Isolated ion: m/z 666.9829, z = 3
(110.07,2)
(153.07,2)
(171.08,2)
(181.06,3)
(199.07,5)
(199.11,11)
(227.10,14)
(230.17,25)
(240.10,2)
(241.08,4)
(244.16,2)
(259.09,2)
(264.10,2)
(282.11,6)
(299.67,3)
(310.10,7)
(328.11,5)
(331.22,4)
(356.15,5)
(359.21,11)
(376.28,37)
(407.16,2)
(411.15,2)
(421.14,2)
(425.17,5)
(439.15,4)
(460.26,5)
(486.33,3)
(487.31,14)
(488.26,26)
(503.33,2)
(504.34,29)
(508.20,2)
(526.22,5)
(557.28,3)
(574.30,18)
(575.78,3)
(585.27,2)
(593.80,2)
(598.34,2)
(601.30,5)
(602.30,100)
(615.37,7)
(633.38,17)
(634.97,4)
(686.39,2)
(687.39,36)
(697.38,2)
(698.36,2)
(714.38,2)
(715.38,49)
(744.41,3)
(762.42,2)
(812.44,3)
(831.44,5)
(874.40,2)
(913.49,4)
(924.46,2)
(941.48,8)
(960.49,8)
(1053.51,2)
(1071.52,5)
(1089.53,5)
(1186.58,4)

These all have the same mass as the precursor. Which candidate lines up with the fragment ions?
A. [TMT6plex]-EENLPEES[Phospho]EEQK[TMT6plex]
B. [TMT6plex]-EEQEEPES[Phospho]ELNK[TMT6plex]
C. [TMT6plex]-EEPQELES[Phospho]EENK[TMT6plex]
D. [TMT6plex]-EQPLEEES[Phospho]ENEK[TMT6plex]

A: [TMT6plex]-EENLPEES[Phospho]EEQK[TMT6plex]. Matching b and y ions: 10 for A, 4 for B, 3 for C and 2 for D.

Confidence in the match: 99%
Ions assigned: {"199.11": "PE-CO internal", "227.10": "PE internal", "230.17": "tag ion", "241.08": "EE-H2O internal", "244.16": "y2-NH3^2", "259.09": "EE internal", "331.22": "a1", "356.15": "PEE internal", "359.21": "b1", "376.28": "y1", "460.26": "a2", "486.33": "y2-H2O", "487.31": "y2-NH3", "488.26": "b2", "504.34": "y2", "574.30": "a3", "585.27": "b3-NH3", "593.80": "y8-H3PO4^2", "602.30": "b3", "615.37": "y3-H2O", "633.38": "y3", "687.39": "a4", "697.38": "b4-H2O", "698.36": "b4-NH3", "715.38": "b4", "744.41": "y4-H2O", "762.42": "y4", "812.44": "b5", "831.44": "y5-H3PO4", "913.49": "a6", "924.46": "b6-NH3", "941.48": "b6", "960.49": "y6-H3PO4", "1089.53": "y7-H3PO4", "1186.58": "y8-H3PO4"}